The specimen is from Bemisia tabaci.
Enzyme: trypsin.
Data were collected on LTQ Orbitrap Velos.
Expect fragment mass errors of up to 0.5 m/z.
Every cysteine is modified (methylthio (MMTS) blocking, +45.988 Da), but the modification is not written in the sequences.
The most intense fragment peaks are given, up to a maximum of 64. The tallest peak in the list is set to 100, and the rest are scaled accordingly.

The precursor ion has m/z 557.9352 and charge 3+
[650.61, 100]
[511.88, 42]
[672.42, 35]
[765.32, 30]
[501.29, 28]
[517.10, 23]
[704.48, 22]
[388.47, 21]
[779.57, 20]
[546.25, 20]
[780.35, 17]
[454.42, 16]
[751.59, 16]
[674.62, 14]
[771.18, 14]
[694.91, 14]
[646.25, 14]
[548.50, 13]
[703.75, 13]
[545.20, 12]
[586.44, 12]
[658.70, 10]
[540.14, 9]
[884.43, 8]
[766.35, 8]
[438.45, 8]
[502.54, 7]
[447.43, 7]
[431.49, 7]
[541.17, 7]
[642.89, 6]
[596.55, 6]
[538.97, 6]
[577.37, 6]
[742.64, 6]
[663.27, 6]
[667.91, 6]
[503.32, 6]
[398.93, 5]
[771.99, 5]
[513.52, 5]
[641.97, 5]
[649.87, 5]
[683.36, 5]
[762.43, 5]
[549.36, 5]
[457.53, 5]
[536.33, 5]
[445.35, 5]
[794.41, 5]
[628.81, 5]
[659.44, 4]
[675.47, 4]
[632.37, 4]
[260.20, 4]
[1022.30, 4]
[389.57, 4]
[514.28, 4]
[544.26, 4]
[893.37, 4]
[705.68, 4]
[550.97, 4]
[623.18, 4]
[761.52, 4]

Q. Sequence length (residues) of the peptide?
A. Peptide length = 15 residues.

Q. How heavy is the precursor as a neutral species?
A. The calculation (m/z − 1.00728) × 3 returns 1670.784 Da.

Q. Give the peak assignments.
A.
mz,ion
388.47,y3
765.32,y6
447.43,y7++
694.91,y12++
751.59,y13++
779.57,b8
454.42,b9++
586.44,b11++
771.18,y14-H2O++
511.88,y8++ or b10++
650.61,y5 or b7
389.57,y3 13C
766.35,y6 13C

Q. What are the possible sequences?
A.
1. LGLGHATEQDCINVR 99%

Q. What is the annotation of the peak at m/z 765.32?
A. m/z 765.32 represents y6, namely the last 6 residues (DCINVR), charge 1+.